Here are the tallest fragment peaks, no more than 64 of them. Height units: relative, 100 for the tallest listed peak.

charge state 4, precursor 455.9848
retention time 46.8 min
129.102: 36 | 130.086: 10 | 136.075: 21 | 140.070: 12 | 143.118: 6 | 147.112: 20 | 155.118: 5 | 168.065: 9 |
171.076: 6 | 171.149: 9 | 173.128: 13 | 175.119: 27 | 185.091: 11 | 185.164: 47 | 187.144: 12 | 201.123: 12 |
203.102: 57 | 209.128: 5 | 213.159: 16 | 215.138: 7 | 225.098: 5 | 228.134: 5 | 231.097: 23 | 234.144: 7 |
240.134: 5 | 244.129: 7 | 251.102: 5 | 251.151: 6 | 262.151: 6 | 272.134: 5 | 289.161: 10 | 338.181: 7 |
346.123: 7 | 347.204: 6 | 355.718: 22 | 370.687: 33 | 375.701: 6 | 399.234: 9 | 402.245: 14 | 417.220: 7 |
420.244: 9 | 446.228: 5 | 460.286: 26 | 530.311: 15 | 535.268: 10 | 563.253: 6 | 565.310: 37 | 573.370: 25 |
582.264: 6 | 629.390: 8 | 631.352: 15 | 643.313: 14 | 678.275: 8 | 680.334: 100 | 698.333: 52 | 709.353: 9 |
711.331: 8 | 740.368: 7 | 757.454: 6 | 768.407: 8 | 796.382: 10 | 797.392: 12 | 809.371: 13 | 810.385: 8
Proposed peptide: GSGKHDLVMQHTLQNR
P(correct): 90%
Formula: C75H125N27O24S; Monoisotopic mass: 1819.9111 Da; Explained intensity: 10%; Backbone bonds with an ion: 7 of 15; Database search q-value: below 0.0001; Measured neutral mass: 1819.910 Da
What each peak is: 175.119 -> y1, 631.352 -> y5, 530.311 -> y4, 289.161 -> y2, 768.407 -> y6, 417.220 -> y3, 582.264 -> b6, 375.701 -> y6-H2O++, 272.134 -> y2-NH3
Probably mixed in: TEDYLNR [z=2] - 231.097 -> b2, 346.123 -> b3, 402.245 -> y3, 565.310 -> y4, 680.334 -> y5

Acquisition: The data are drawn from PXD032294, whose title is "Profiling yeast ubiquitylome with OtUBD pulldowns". Organism(s): Saccharomyces cerevisiae. Experimental condition: material: whole cell lysate, affinity pulldown eluate; medium: YPD; time: mid-exponential phase. The protease here was trypsin. For these measurements the instrument was Q Exactive.